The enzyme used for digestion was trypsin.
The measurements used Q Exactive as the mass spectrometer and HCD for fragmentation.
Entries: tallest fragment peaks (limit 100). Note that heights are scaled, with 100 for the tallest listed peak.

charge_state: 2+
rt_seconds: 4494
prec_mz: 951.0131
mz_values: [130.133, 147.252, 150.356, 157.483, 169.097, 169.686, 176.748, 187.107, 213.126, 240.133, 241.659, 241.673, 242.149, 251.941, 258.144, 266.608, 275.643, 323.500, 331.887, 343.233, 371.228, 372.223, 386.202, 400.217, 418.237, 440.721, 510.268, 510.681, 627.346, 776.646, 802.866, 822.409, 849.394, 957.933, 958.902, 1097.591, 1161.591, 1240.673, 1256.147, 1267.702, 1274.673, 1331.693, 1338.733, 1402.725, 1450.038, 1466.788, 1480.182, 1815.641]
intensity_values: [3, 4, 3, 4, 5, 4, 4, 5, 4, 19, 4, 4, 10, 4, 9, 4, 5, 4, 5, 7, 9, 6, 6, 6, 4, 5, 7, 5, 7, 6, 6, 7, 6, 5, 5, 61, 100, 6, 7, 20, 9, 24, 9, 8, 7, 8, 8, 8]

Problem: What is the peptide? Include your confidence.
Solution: VSAIQAGLPIESVAM[Oxidation]GVSR
Reliability: confident
Other contenders: none

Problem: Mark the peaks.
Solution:
| m/z | ion |
|---|---|
| 169.10 | b2-H2O |
| 187.11 | b2 |
| 240.13 | b3-H2O |
| 242.15 | internal-IQ |
| 258.14 | b3 |
| 343.23 | a4 |
| 371.23 | b4 |
| 400.22 | internal-SAIQ |
| 418.24 | y4 |
| 627.35 | b7 |
| 822.41 | y8 |
| 1097.59 | y11-CH4SO |
| 1161.59 | y11 |
| 1267.70 | y13-CH4SO |
| 1274.67 | y12 |
| 1331.69 | y13 |
| 1338.73 | y14-CH4SO |
| 1402.73 | y14 |
| 1466.79 | y15-CH4SO |